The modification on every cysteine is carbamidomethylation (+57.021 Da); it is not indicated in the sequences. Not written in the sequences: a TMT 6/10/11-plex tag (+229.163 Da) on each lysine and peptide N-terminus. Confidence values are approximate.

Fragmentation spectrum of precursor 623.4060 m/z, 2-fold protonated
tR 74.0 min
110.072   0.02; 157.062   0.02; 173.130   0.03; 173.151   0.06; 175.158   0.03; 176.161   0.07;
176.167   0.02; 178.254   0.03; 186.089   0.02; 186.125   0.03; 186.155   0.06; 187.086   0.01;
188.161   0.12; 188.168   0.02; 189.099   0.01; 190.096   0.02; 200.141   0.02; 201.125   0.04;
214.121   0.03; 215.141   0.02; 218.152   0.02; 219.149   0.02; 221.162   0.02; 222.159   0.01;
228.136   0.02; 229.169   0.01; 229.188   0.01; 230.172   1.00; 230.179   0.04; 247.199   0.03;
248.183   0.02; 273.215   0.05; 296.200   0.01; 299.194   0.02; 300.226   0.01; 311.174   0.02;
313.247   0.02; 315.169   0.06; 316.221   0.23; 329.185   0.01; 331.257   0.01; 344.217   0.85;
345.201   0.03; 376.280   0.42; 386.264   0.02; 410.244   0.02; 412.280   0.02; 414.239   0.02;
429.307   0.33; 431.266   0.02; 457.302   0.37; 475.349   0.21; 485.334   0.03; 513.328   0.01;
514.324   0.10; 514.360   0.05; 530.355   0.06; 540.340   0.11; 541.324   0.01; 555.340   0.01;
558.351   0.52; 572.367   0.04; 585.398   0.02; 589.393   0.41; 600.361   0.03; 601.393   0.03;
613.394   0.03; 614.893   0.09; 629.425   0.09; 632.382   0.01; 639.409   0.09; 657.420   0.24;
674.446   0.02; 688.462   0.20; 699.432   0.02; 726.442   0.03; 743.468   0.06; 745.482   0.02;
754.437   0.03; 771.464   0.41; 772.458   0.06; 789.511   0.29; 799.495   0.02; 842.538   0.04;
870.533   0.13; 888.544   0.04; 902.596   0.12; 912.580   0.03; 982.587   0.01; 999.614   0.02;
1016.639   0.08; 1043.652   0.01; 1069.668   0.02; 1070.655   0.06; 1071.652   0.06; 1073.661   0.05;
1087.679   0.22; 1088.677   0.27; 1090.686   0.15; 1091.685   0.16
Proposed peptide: NITVNVK, firm
Molecular formula: C50[13C]8H102N12[15N]2O15; Precursor error: +9.3 ppm; Explained intensity: 71%; Cleavages seen: 6 of 6; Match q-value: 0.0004; Source protein: Ig domain protein (Dhaf_4481, B8FWI4); Location: 331-337; Measured neutral mass: 1244.797 Da
Peak annotations: 173.130: int(TV-28) | 186.125: int(VN-28) | 201.125: int(TV) | 214.121: int(VN) | 215.141: int(IT) | 230.172: cleaved tag | 315.169: int(TVN) | 316.221: a1 | 344.217: b1 | 376.280: y1 | 414.239: int(TVNV) | 429.307: a2 | 457.302: b2 | 475.349: y2 | 530.355: a3 | 540.340: b3-18 | 541.324: b3-17 | 558.351: b3 | 572.367: y3-17 | 589.393: y3 | 614.893: precursor-17^2+ | 629.425: a4 | 639.409: b4-18 | 657.420: b4 | 688.462: y4 | 743.468: a5 | 754.437: b5-17 | 771.464: b5 | 789.511: y5 | 842.538: a6 | 870.533: b6 | 902.596: y6

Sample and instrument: The sample derives from Desulfitobacterium hafniense DCB-2. Conditions of this sample: strain: DCB-2; material: cells; extract: OFF-Gel peptide fraction; fraction: 12. Proteins were digested with trypsin. Recorded with HCD fragmentation (instrument: Orbitrap Fusion Lumos).